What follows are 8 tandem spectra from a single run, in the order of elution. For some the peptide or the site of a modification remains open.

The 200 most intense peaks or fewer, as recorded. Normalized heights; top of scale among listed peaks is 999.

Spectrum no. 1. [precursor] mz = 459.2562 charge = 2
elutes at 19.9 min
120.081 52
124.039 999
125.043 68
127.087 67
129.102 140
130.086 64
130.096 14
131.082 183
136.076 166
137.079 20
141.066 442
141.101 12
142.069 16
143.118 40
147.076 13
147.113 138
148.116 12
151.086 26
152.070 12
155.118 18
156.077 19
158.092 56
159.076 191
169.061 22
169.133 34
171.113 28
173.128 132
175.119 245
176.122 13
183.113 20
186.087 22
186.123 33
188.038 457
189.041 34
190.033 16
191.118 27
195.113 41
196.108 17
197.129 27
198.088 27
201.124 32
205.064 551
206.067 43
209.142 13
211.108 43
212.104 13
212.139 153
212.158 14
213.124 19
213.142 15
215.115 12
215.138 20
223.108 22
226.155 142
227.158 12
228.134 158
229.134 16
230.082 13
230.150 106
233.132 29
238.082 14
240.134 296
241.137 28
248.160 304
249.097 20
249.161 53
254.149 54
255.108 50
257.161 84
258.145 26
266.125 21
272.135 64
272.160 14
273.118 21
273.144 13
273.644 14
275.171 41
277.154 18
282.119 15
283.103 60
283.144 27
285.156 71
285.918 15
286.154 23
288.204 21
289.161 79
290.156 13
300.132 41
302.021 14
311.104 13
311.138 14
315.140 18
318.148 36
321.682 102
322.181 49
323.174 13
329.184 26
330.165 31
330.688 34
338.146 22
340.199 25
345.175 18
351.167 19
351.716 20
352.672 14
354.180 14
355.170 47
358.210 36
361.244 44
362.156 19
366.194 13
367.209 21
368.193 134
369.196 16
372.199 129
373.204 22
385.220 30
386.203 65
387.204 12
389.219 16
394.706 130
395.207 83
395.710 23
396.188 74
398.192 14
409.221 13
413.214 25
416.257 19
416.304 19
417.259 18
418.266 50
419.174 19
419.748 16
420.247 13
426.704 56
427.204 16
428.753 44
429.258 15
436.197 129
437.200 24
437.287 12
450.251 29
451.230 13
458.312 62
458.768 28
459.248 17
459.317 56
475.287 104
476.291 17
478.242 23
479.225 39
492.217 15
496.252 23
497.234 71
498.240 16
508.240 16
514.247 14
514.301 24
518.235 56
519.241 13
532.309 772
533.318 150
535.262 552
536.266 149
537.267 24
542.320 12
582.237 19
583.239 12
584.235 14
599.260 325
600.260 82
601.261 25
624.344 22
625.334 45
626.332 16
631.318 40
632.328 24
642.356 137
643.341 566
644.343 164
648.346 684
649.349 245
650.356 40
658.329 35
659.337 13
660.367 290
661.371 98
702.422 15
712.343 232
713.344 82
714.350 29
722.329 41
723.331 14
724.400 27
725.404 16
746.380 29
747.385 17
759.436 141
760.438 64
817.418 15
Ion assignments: no ion series assigned
Peptide: no reliable match

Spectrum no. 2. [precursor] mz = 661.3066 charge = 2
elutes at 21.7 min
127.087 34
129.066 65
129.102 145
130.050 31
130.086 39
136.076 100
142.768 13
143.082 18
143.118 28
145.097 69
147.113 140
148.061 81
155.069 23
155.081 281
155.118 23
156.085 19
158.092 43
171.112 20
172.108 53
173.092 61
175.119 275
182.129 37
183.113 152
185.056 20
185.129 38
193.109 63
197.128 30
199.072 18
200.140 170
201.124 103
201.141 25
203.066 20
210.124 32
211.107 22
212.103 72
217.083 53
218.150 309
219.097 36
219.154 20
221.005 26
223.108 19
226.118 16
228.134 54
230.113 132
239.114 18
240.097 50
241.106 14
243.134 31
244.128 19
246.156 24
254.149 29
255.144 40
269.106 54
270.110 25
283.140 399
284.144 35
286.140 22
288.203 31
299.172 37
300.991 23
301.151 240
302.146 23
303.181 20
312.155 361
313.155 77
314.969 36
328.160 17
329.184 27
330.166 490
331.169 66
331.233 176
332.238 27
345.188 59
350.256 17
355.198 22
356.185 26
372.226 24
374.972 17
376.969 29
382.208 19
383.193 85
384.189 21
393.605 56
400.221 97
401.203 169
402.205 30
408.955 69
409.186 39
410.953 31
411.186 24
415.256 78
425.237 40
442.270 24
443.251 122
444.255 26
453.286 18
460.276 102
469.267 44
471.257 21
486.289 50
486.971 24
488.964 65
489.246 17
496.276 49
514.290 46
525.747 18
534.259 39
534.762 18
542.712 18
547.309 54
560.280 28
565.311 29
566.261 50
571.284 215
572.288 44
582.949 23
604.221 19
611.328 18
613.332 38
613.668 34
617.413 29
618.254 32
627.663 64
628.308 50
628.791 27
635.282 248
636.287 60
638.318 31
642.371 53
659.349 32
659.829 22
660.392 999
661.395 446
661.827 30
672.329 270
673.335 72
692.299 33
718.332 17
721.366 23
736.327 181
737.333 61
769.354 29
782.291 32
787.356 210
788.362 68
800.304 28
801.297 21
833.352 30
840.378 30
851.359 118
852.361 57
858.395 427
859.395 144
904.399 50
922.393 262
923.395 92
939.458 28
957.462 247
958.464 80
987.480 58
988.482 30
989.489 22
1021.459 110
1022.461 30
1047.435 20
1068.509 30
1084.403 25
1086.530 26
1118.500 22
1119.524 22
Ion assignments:
858.40  y_8-CH4SO+
283.14  b_3-H2O+
155.08  b_2-H2O+
175.12  y_1+
672.33  y_6-CH4SO+
922.39  y_8+
635.28  y_5+
957.46  y_9-CH4SO+
301.15  b_3+
571.28  y_5-CH4SO+
787.36  y_7-CH4SO+
736.33  y_6+
859.40  y_8-CH4SO+ 13C
851.36  y_7+
1021.46  y_9+
400.22  b_4+
923.40  y_8+ 13C
383.19  b_4-NH3+
958.46  y_9-CH4SO+ 13C
673.34  y_6-CH4SO+ 13C
145.10  a_2+
788.36  y_7-CH4SO+ 13C
737.33  y_6+ 13C
173.09  b_2+
636.29  y_5+ 13C
345.19  y_3-CH4SO+
852.36  y_7+ 13C
566.26  y_10-H2O++
572.29  y_5-CH4SO+ 13C
158.09  y_1-NH3+
409.19  y_3+
299.17  internal-QVA
284.14  b_3-H2O+ 13C
618.25  y_5-NH3+
1022.46  y_9+ 13C
833.35  y_7-H2O+
329.18  internal-TQV
372.23  a_4+
286.14  internal-VAD
471.26  b_5+
156.09  b_2-H2O+ 13C
382.21  b_4-H2O+
Peptide: ATQVADTPESM[+15.9949]R
Confidence in the match: 99%
Alternatives: nothing close
Mods: oxidation on M11
Monoisotopic mass: 1320.5980 Da
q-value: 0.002
Source protein: Uncharacterized protein (PTSG_06072, F2UDL6)
Residues: 68-79

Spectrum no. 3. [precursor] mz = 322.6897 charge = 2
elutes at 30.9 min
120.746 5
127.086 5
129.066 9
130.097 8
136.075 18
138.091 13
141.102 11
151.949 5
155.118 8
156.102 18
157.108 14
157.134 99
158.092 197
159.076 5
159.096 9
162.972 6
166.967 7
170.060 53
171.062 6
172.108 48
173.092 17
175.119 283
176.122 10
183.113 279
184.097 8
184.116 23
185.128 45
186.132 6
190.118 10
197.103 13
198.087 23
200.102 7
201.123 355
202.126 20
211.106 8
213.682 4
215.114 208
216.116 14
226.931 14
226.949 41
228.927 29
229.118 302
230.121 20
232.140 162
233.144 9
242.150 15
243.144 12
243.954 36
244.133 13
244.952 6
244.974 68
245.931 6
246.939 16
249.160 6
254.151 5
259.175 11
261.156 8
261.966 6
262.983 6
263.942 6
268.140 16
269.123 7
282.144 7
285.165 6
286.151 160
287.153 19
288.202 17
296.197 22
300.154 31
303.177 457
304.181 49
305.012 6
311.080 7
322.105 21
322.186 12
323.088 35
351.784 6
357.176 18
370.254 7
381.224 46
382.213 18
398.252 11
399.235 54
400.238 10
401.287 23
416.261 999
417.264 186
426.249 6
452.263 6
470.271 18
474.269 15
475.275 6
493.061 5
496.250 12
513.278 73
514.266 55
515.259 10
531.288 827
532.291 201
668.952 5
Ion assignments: no ion series assigned
Peptide: unidentified

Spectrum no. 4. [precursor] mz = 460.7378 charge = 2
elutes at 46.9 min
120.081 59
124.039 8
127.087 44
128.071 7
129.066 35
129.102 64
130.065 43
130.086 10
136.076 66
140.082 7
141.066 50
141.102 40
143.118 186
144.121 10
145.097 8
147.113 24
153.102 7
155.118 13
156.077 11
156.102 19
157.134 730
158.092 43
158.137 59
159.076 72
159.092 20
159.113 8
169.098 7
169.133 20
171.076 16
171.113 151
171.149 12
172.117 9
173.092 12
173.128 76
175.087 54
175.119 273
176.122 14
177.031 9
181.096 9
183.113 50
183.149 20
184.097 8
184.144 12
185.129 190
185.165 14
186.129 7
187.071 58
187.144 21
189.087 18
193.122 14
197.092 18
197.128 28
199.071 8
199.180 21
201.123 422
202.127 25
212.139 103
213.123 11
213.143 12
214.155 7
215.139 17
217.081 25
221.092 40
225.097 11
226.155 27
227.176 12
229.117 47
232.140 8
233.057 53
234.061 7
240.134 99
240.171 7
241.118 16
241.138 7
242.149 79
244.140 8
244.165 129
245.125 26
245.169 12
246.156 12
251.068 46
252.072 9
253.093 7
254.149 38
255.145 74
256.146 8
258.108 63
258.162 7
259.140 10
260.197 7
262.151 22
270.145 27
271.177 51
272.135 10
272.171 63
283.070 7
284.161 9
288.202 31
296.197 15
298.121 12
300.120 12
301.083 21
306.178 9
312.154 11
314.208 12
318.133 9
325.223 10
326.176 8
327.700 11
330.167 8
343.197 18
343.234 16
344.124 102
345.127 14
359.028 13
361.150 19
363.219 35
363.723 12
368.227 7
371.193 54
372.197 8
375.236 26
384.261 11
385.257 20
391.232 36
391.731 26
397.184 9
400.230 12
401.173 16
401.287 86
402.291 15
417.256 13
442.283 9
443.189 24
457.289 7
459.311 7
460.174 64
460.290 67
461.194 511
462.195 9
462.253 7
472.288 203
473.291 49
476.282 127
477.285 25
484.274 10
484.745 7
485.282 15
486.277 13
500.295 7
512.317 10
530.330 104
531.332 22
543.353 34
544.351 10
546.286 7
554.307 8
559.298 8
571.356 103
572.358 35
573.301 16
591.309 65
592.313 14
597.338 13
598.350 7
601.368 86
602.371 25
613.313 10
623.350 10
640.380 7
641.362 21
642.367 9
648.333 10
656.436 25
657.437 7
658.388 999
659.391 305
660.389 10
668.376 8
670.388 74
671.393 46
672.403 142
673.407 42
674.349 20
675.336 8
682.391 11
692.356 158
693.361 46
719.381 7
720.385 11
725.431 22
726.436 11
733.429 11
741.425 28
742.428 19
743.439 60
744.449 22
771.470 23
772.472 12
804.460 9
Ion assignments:
201.12  a_2+
175.12  y_1+
692.36  y_6+
476.28  y_4+
591.31  y_5+
229.12  b_2+
693.36  y_6+ 13C
158.09  y_1-NH3+
375.24  y_3+
245.13  y_2-NH3+
202.13  a_2+ 13C
477.29  y_4+ 13C
262.15  y_2+
674.35  y_6-H2O+
573.30  y_5-H2O+
592.31  y_5+ 13C
176.12  y_1+ 13C
312.15  b_3-H2O+
244.14  y_2-H2O+
330.17  b_3+
675.34  y_6-NH3+
Peptide: DLTDTLSR
Confidence in the match: 90%
Alternatives: nothing close
Mods: none
Monoisotopic mass: 919.4611 Da
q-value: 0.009
Source protein: UBA domain-containing protein (PTSG_01918, F2TZC1)
Residues: 346-353

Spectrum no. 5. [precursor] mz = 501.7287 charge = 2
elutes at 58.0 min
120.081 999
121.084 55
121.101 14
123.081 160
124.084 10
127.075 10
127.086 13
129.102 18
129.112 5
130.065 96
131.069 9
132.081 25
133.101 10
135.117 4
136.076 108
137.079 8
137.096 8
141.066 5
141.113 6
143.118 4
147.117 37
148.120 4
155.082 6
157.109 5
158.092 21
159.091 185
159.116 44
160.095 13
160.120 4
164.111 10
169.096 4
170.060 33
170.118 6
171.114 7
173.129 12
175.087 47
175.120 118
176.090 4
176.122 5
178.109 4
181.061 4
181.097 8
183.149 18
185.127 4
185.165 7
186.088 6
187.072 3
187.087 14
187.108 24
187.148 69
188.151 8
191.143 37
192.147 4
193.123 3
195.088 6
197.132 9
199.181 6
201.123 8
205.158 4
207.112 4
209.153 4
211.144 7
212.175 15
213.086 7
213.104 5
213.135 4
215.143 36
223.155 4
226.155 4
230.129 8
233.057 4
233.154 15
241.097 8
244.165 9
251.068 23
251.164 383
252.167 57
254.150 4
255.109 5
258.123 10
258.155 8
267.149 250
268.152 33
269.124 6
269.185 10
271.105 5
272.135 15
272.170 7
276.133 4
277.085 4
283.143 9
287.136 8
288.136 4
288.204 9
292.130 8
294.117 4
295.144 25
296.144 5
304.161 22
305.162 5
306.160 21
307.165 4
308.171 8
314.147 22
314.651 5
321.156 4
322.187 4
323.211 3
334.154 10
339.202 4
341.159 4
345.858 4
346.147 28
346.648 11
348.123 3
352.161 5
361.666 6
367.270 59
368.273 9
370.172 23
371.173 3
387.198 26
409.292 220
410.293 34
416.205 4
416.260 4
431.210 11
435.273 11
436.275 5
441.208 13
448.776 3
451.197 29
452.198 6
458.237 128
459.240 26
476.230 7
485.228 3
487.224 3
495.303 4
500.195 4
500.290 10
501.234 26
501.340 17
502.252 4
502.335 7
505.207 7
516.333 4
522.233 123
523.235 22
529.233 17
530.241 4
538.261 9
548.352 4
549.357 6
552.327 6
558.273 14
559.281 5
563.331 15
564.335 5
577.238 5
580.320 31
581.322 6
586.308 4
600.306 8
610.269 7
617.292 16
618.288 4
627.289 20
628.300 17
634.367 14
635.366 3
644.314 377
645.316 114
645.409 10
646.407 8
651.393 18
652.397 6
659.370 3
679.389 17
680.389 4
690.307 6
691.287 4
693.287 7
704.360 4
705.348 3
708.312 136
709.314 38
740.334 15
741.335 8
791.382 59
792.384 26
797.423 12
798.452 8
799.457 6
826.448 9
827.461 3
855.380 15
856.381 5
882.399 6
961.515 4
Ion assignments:
120.08  imm. F
644.31  y_5-CH4SO+
267.15  a_2+
159.09  imm. W
708.31  y_5+
458.24  y_4-CH4SO+
522.23  y_4+
175.12  y_1+
645.32  y_5-CH4SO+ 13C
791.38  y_6-CH4SO+
121.08  imm. F 13C
709.31  y_5+ 13C
268.15  a_2+ 13C
451.20  y_3+
346.15  y_5-NH3++
387.20  y_3-CH4SO+
792.38  y_6-CH4SO+ 13C
459.24  y_4-CH4SO+ 13C
295.14  b_2+
523.24  y_4+ 13C
304.16  y_2+
158.09  y_1-NH3+
306.16  internal-FW-CO
855.38  y_6+
160.10  imm. W 13C
346.65  y_5-NH3++ 13C
334.15  internal-FW
258.12  internal-WA
287.14  y_2-NH3+
230.13  internal-WA-CO
505.21  y_4-NH3+
452.20  y_3+ 13C
690.31  y_5-H2O+
856.38  y_6+ 13C
157.11  y_1-H2O+
176.12  y_1+ 13C
305.16  y_2+ 13C
129.11  imm. R
296.14  b_2+ 13C
691.29  y_5-NH3+
277.09  internal-M[+15.9949]E
307.17  internal-FW-CO 13C
348.12  internal-AM[+15.9949]E
Peptide: FFWAM[+15.9949]ER
Confidence in the match: 95%
Alternatives: nothing close
Mods: oxidation on M5
Monoisotopic mass: 1001.4429 Da
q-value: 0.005
Source protein: Pyruvate kinase (PTSG_00497, F2TWM6)
Residues: 487-493

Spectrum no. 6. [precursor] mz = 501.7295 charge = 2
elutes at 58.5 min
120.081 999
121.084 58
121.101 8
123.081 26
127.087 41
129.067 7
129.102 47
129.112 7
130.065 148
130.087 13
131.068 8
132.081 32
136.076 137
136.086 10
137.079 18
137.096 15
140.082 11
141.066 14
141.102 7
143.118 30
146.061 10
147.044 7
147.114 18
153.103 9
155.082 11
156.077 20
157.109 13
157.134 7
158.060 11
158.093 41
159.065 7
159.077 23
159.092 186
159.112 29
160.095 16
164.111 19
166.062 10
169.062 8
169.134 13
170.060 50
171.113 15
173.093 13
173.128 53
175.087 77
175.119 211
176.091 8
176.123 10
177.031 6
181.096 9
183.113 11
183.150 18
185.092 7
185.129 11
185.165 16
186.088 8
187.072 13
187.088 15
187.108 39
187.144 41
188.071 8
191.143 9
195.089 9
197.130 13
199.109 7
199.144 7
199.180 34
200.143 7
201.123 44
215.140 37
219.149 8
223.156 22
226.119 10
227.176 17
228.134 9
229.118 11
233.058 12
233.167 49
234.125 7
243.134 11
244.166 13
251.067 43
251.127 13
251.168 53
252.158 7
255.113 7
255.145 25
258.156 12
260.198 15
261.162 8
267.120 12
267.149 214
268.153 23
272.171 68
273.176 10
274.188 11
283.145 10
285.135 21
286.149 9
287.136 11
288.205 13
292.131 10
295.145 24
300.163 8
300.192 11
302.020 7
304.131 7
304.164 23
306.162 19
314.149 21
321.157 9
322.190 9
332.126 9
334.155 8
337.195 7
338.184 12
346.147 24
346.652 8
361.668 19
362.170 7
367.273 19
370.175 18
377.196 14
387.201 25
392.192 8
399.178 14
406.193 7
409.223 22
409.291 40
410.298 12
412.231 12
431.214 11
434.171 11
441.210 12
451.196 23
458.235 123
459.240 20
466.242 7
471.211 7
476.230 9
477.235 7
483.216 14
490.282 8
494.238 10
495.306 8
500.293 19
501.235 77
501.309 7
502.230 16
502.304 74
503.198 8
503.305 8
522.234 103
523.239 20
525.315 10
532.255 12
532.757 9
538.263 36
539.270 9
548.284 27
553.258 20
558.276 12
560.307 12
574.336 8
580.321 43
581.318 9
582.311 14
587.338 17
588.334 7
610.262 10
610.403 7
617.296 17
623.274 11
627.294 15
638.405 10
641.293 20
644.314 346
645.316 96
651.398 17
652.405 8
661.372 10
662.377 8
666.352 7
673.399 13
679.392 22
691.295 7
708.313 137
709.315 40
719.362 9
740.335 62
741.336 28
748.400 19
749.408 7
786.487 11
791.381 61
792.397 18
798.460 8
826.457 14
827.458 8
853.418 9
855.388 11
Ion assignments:
120.08  imm. F
644.31  y_5-CH4SO+
267.15  a_2+
175.12  y_1+
159.09  imm. W
708.31  y_5+
458.24  y_4-CH4SO+
522.23  y_4+
645.32  y_5-CH4SO+ 13C
791.38  y_6-CH4SO+
121.08  imm. F 13C
158.09  y_1-NH3+
709.32  y_5+ 13C
387.20  y_3-CH4SO+
346.15  y_5-NH3++
295.15  b_2+
268.15  a_2+ 13C
451.20  y_3+
304.16  y_2+
523.24  y_4+ 13C
459.24  y_4-CH4SO+ 13C
306.16  internal-FW-CO
160.10  imm. W 13C
157.11  y_1-H2O+
434.17  y_3-NH3+
287.14  y_2-NH3+
855.39  y_6+
176.12  y_1+ 13C
286.15  y_2-H2O+
334.16  internal-FW
346.65  y_5-NH3++ 13C
129.11  imm. R
Peptide: FFWAM[+15.9949]ER
Confidence in the match: 75%
Alternatives: nothing close

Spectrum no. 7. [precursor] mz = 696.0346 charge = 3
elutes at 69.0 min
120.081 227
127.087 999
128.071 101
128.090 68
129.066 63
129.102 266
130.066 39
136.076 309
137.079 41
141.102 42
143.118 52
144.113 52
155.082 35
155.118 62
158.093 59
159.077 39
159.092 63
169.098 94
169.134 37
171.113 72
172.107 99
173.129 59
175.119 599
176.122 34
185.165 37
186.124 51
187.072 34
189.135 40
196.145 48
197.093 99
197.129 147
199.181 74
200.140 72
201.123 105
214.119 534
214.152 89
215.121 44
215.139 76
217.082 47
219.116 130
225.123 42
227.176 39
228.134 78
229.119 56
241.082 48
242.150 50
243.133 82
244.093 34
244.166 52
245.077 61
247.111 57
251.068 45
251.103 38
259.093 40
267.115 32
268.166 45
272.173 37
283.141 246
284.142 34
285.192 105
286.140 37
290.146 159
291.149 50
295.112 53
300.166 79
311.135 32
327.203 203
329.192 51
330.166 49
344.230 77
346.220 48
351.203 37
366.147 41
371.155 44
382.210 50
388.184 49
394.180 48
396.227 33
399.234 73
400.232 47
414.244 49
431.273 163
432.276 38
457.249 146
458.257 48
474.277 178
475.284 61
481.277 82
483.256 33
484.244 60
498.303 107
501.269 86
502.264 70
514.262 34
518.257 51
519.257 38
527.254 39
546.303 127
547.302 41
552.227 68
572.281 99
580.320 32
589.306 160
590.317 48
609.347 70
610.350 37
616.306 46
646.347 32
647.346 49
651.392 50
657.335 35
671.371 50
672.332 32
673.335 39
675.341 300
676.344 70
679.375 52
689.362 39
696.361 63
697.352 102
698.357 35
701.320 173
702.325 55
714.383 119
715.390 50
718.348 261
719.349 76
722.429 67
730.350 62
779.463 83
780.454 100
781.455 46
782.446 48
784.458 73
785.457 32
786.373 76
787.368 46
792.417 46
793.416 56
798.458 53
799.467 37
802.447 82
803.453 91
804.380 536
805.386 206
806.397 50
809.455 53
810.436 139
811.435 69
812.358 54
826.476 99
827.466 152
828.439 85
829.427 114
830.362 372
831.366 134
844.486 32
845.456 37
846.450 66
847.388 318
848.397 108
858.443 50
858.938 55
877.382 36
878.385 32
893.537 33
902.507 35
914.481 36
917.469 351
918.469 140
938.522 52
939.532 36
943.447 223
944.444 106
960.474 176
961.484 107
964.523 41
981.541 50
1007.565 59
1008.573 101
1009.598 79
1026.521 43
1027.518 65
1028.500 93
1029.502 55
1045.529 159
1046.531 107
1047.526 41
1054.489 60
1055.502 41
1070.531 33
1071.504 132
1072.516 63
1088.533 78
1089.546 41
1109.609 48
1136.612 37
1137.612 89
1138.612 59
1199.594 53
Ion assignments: no ion series assigned
Peptide: none found

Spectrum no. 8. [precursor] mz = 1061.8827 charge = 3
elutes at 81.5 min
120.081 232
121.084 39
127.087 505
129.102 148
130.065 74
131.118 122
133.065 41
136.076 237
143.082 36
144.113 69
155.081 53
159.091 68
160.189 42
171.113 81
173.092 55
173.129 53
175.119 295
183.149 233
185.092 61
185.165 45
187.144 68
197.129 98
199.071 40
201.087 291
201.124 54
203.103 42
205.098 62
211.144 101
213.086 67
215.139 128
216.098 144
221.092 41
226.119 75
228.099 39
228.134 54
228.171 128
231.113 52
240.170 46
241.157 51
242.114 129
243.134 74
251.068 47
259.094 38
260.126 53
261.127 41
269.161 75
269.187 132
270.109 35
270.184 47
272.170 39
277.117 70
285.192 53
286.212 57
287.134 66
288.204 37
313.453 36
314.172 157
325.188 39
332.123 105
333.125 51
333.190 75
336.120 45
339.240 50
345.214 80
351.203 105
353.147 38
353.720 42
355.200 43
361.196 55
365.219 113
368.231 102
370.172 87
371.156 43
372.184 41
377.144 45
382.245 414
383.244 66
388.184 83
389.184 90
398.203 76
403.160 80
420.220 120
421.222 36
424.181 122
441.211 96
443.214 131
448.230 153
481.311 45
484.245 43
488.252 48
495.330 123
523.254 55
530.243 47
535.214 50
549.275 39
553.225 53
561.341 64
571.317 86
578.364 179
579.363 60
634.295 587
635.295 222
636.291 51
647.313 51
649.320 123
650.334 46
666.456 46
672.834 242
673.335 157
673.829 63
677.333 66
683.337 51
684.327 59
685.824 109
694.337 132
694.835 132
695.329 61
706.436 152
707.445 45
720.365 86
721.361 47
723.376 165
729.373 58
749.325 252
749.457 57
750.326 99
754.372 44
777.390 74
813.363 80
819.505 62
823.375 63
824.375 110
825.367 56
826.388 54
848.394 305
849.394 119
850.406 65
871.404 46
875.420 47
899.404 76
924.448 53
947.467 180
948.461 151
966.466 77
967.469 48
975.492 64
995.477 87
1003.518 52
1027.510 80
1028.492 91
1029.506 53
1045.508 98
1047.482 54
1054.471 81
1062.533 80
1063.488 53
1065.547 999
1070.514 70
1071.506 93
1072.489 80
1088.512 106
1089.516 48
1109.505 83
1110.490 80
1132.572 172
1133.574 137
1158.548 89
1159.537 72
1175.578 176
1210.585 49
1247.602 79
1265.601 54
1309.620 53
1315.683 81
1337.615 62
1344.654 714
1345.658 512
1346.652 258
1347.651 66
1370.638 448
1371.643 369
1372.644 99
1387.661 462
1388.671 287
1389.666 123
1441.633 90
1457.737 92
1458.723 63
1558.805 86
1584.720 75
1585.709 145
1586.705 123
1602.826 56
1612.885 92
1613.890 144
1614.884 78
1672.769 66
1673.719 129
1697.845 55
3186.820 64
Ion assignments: no ion series assigned
Peptide: no confident match

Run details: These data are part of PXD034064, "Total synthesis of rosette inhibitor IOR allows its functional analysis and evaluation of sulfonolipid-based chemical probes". Photoaffinity probe (7.5 µM) labelling with UV crosslinking, then click chemistry to biotin-TAMRA. Streptavidin enrichment with on-bead trypsin/Lys-C digestion, or in-gel digestion. Nano-LC on a 50 cm C18 column, DDA on Q Exactive Plus/HF. The proteins had been digested by trypsin.